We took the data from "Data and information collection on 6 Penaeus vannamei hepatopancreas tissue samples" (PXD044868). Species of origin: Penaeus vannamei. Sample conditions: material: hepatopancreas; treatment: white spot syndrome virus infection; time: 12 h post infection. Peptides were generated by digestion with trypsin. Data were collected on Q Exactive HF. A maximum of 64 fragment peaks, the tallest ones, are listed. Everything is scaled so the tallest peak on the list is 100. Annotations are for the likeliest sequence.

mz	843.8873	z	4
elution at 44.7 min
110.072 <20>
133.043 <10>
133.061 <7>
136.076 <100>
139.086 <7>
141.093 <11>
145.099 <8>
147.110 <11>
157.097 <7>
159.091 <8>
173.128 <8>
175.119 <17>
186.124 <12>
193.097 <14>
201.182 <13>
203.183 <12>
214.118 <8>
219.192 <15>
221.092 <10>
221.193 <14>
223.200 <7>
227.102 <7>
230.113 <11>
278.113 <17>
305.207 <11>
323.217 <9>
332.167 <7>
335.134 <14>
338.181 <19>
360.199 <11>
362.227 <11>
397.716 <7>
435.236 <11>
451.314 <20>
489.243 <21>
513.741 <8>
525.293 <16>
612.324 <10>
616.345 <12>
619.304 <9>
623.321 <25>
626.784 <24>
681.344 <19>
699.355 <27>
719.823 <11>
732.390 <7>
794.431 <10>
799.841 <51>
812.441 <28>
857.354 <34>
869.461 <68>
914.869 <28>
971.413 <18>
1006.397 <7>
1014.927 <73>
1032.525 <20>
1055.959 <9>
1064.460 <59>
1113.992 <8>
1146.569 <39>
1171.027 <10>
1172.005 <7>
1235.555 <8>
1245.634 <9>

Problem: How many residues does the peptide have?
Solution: Residue count: 26.

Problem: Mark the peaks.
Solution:
110.072	H immonium
133.043	C(cam) immonium
136.076	Y immonium
159.091	W immonium
175.119	y1
186.124	int. NV-CO
193.097	int. GY-CO
214.118	int. NV
221.092	int. GY
227.102	int. PE
278.113	int. YN
335.134	int. GYN
360.199	y3
489.243	y4
513.741	y8++
525.293	b2
612.324	b3
626.784	y10++
681.344	b4-H2O
699.355	b4
719.823	y11++
794.431	b5-H2O
799.841	y12++
812.441	b5
857.354	y13++
869.461	b6
914.869	y14++
971.413	y15++
1006.397	y16-NH3++
1014.927	y16++
1032.525	b7
1055.959	y17-NH3++
1064.460	y17++
1113.992	y18++
1146.569	b8
1171.027	y19++
1235.555	y10-NH3
1245.634	b9

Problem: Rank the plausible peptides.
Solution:
1. [iTRAQ8plex]-GYSSLGYNVVSLDDC[Carbamidomethyl]WPEHERDEQGR 0.99